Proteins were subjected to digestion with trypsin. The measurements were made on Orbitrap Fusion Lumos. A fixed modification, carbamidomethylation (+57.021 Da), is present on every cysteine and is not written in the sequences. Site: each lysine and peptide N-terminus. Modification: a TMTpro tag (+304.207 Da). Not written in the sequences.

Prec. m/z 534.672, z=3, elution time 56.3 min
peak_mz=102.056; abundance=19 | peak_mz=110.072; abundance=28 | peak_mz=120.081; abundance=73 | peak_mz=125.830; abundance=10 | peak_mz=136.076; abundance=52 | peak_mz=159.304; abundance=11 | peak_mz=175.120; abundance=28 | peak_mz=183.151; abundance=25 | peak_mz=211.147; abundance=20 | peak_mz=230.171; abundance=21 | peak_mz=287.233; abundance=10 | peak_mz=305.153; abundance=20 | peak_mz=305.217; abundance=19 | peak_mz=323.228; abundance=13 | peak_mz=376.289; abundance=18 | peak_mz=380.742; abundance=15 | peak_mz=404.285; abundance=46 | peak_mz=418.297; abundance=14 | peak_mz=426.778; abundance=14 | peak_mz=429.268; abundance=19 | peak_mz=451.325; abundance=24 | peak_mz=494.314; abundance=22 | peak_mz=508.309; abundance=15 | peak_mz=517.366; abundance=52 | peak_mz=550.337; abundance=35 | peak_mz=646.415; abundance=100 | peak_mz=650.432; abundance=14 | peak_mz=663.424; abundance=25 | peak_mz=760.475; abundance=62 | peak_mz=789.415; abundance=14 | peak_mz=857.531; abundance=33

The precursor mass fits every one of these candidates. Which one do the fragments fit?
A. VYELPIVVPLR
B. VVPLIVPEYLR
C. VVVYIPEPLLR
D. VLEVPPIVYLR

Choice D (VLEVPPIVYLR). Matches (b and y ions) = 2 for A, 3 for B, 3 for C and 10 for D.

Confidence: firm, 99%
Ions assigned:
646.42	b3+
760.48	y6+
517.37	b2+
136.08	imm. Y
404.29	b1+
550.34	y4+
857.53	y7+
175.12	y1+
183.15	int. PI-CO
663.42	y5+
211.15	int. PI
429.27	y7++
305.22	tag ion
102.06	imm. E
376.29	a1+
380.74	y6++